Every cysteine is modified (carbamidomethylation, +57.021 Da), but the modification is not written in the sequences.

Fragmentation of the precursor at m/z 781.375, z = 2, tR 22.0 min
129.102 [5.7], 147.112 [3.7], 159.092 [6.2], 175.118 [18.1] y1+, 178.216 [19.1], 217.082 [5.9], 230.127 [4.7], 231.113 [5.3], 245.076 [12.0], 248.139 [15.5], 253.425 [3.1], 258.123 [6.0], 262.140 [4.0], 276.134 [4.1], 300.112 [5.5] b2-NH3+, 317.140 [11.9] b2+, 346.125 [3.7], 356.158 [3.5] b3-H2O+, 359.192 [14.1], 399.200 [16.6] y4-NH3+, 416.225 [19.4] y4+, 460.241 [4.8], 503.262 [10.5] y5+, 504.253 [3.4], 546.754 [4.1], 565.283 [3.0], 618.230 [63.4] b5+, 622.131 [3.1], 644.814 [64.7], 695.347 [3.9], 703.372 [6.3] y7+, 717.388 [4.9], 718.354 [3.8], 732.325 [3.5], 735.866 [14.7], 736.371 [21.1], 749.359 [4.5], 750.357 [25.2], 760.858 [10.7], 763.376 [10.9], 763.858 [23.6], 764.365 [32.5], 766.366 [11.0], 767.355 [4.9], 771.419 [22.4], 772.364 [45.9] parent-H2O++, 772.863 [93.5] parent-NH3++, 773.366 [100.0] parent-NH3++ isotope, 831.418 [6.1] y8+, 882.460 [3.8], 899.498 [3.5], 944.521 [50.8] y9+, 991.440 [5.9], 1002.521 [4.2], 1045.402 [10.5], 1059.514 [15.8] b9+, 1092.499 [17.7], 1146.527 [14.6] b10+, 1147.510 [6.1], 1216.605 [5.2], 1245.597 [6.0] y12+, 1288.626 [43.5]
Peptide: CRGEDLQSISPGSR
Confidence: 99%
Modified residues: only the fixed ones | Formula: C61H104N22O24S | Monoisotopic mass: 1560.7315 Da | Matched intensity: 50% | Bond coverage: 7 of 13 | Observed mass: 1560.735 Da

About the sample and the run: Recorded for this sample: run type: standard; material: synthetic tryptic peptide pool. Spectra from Orbitrap Fusion ETD, fragmentation method HCD. Material: synthetic peptides.